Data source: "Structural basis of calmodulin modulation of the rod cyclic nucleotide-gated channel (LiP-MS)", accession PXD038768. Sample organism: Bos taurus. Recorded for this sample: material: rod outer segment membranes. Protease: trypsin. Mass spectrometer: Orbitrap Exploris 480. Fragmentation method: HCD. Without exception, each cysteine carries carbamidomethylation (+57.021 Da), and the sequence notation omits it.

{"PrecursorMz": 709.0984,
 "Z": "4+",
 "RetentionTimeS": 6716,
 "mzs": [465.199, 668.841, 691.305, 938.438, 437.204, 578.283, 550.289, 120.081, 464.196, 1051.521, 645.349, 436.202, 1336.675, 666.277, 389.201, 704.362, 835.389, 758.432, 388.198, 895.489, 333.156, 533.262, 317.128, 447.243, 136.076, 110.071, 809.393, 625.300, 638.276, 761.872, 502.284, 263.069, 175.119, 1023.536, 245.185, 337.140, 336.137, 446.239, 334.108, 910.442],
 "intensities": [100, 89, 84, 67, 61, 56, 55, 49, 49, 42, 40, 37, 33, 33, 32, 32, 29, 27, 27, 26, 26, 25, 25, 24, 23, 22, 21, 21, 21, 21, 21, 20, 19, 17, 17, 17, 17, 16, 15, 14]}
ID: VYRDFQELLM(+15.99)DAPESQHLGQVWR
Probability: 0.99
Molecular formula: C126H189N35O38S; Theoretical neutral mass: 2832.3653 Da; Cleavages seen: 11 of 22; Protein: Retinal-specific phospholipid-transporting ATPase ABCA4 (ABCA4, F1MWM0); Protein positions: 105-127; Taxon: Bos taurus; Neutral mass: 2832.364 Da; Residues whose order the peaks leave open: V1-Q6, P13-Q16, G19-W22
Assignments:
110.071 imm H
120.081 imm F
136.076 imm Y
175.119 y1
263.069 internal M(+15.99)D
334.108 internal M(+15.99)DA
645.349 y5
668.841 y11 2+
704.362 y12 2+
758.432 y6
761.872 y13 2+
809.393 b6
835.389 y14 2+
895.489 y7
910.442 a7
938.438 b7
1051.521 b8
1336.675 y11